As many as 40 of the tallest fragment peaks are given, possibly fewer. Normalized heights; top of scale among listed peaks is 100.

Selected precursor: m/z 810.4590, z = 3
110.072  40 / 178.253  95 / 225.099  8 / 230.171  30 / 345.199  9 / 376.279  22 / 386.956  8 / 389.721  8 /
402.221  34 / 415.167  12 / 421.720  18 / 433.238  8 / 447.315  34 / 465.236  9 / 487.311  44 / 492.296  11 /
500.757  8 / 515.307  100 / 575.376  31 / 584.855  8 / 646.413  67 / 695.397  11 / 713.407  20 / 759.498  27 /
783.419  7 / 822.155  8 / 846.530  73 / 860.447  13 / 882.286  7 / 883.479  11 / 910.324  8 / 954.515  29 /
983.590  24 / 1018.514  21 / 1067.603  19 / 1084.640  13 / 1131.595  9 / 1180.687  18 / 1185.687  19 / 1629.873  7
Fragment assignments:
376.279 y1
447.315 y2
575.376 y3
646.413 y4
759.498 y5
846.530 y6
983.590 y7
492.296 y7++
1084.640 y8
1185.687 y9
345.199 b1
402.221 b2
515.307 b3
713.407 b5
860.447 b6
1018.514 b8
1131.595 b9
1067.603 y8-NH3
695.397 b5-H2O
954.515 b8-CH4SO
1180.687 b10-CH4SO
783.419 b13-H2O++
883.479 b15-H2O++
487.311 a3
225.099 int HS
110.072 immonium H
230.171 tag ion
Proposed peptide: [TMT6plex]-DGIPTM[Oxidation]SAILTTHSIAQAK[TMT6plex]
Match probability: 99%
Close rivals: -
Chemical formula: C100[13C]8H183N25[15N]2O33S
Mass error: +6.2 ppm
Intensity explained: 78%
Cleavages seen: 16 of 18
Source protein: Type I restriction enzyme endonuclease subunit (Dhaf_3955, B8FSI0)
Position in protein: 564-582
Neutral mass: 2428.355 Da
Stretches of unproven order: P4-T5, S7-A8

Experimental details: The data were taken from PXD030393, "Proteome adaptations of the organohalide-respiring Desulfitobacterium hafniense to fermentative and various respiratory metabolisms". The sample originates from Desulfitobacterium hafniense DCB-2. Conditions of this sample: strain: DCB-2; material: cells; extract: OFF-Gel peptide fraction; fraction: 09. Proteolytic enzyme: trypsin. Instrument: Orbitrap Fusion Lumos (fragmentation by HCD).